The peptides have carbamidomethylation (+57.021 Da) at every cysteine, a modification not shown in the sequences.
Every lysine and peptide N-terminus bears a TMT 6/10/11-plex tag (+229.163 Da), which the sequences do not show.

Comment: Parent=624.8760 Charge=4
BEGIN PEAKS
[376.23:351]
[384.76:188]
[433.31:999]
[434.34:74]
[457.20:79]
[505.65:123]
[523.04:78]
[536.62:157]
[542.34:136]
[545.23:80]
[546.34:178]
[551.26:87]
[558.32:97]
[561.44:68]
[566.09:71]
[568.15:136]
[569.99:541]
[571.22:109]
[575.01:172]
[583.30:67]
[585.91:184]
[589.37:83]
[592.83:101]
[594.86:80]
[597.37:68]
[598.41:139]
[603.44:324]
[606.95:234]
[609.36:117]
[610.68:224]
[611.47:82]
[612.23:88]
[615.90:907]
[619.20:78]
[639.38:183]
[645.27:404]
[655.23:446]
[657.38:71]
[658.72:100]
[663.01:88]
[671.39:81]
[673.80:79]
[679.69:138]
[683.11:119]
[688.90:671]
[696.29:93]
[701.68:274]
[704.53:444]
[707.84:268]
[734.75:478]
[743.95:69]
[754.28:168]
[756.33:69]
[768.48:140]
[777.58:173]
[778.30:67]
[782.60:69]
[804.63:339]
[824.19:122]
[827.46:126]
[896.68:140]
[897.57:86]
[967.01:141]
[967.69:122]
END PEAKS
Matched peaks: y1 at 376.23; y2 at 433.31; y3 at 546.34; y4 at 603.44; y11²⁺ at 594.86; y14²⁺ at 743.95; b4 at 542.34; b6 at 768.48; b7 at 896.68; b11²⁺ at 655.23; b13²⁺ at 754.28; b14²⁺ at 804.63; b15-H2O²⁺ at 824.19; a3 at 457.20; y5 or b12²⁺ at 704.53; y2 isotope at 434.34; b7 isotope at 897.57
Possible sequences: {"LAAGLLQNQVAVVTGGATGIGK": "99%"}
PTMs: only the fixed ones | Intensity explained: 34% | Bonds covered: 11 of 21 | Organism: Rattus norvegicus | Precursor neutral mass: 2495.475 Da | Order taken from the database: L1-G4, Q9-A11, G15-T18

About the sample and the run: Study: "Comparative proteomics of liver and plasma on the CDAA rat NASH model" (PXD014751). Taxonomy: Rattus norvegicus. Conditions of this sample: strain: Han Wistar (RjHan:WI); time: 12 weeks on diet; diet: CDAA and CSAA animals mixed in one TMT plex. The peptides come from proteins digested with trypsin. Mass spectrometer: Orbitrap Fusion Lumos. Fragmentation method: CID. Fragment masses are of low resolution, good to about 0.5 m/z.